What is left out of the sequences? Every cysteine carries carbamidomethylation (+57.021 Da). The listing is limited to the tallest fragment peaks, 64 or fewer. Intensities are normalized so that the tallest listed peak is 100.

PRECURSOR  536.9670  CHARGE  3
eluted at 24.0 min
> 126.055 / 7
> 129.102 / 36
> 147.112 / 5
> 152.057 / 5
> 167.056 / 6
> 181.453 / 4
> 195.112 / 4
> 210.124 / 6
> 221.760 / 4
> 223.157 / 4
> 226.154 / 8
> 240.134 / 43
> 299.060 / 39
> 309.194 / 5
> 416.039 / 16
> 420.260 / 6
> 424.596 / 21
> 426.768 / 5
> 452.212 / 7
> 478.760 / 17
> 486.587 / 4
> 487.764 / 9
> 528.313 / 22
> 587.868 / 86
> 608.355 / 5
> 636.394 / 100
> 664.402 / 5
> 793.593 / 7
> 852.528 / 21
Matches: {"[Acetyl]-S[Phospho]KPPPKPVKPGQVK": "90%"}
Formula: C71H122N19O21P; Monoisotopic mass: 1607.8800 Da; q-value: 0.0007; Source protein: Osteoclast-stimulating factor 1 (OSTF1, Q92882); Organism: Homo sapiens
Fragment matches:
- 129.102: y1-H2O
- 147.112: y1
- 195.112: int(PP)
- 226.154: int(KP)
- 240.134: b2-H3PO4
- 420.260: int(KPPP)
- 424.596: y12+++
- 426.768: y8++
- 528.313: y5
- 587.868: y11++
- 636.394: y12++
- 852.528: y8

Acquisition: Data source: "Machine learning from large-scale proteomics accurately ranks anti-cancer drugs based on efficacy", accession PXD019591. The sample was prepared from Homo sapiens. Conditions of this sample: material: cancer cell line. Proteins were proteolysed with trypsin. Instrument used: Q Exactive Plus.